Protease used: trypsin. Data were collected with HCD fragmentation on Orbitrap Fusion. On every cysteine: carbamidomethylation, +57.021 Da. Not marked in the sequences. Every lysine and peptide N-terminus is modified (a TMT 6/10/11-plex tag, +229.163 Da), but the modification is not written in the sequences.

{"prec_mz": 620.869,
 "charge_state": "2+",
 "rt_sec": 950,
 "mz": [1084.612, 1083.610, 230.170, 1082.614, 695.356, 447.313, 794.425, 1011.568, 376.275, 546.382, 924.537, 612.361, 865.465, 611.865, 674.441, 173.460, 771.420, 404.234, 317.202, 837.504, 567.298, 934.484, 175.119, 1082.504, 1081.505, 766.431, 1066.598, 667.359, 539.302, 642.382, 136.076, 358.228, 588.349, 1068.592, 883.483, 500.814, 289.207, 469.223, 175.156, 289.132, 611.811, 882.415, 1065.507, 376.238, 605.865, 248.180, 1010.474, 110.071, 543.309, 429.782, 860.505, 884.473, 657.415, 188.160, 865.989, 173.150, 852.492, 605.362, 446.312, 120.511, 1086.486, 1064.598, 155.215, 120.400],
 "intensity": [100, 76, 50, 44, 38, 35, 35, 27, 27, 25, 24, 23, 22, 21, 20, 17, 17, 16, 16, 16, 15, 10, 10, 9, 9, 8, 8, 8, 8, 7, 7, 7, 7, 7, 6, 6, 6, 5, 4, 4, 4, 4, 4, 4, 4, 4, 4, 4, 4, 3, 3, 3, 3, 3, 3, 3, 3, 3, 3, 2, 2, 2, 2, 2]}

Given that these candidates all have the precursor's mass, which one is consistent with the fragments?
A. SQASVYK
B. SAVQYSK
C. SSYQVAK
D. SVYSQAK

Option: C; peptide: SSYQVAK. Totals of matched b and y ions: 4 for A, 4 for B, 12 for C and 6 for D.

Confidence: almost certain
Fragment annotation: 136.076: Imm-Y, 230.170: cleaved tag, 289.207: a1, 317.202: b1, 376.238: a2, 376.275: y1, 404.234: b2, 447.313: y2, 539.302: a3, 546.382: y3, 567.298: b3, 611.865: p-H2O 2+, 612.361: p-NH3 2+, 657.415: y4-NH3, 667.359: a4, 674.441: y4, 695.356: b4, 766.431: a5, 794.425: b5, 837.504: y5, 865.465: b6, 924.537: y6